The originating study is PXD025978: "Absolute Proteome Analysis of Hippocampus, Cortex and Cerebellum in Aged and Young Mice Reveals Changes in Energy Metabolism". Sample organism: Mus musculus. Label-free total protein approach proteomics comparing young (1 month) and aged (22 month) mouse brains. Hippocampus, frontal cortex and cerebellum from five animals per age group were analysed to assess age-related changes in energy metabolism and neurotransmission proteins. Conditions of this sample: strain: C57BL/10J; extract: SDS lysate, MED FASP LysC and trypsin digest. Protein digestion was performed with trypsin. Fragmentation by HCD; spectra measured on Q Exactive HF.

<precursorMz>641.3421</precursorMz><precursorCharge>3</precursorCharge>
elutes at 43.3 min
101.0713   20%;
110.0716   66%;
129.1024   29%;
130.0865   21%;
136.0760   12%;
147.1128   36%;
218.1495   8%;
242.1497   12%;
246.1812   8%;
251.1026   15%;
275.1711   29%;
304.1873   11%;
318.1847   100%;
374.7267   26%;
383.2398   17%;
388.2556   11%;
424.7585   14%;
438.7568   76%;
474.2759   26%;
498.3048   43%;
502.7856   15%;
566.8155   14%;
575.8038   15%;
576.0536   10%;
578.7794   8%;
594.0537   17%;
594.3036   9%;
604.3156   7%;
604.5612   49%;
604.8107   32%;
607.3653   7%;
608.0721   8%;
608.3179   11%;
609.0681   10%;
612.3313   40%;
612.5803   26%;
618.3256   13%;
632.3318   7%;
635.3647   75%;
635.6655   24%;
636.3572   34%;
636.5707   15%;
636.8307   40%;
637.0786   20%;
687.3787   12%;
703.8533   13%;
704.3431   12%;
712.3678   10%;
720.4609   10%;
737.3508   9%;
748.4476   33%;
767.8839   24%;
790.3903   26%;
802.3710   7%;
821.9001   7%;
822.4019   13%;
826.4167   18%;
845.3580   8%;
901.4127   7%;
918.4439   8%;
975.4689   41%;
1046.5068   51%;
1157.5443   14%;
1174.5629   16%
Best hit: REIVHIQAGQCGNQIGAK
Match confidence: 50%
Other candidates: REIVHLQAGQCGNQIGAK (confidence 50%)
The I/L forms fit the peaks equally well.
Assignments for the first candidate: 101.0713 [imm. Q], 110.0716 [imm. H], 129.1024 [y1-H2O], 130.0865 [y1-NH3], 147.1128 [y1], 218.1495 [y2], 242.1497 [IQ internal], 275.1711 [y3], 318.1847 [b5²⁺], 374.7267 [b6²⁺], 388.2556 [y4], 438.7568 [b7²⁺], 474.2759 [b8²⁺], 498.3048 [b4], 502.7856 [b9²⁺], 566.8155 [b10²⁺], 607.3653 [a5], 618.3256 [b11²⁺], 635.3647 [b5], 635.6655 [precursor-NH3³⁺], 687.3787 [y7], 703.8533 [b13²⁺], 704.3431 [y14-NH3²⁺], 748.4476 [b6], 767.8839 [b14²⁺], 790.3903 [y8], 901.4127 [y9-NH3], 918.4439 [y9], 975.4689 [y10], 1046.5068 [y11], 1157.5443 [y12-NH3], 1174.5629 [y12]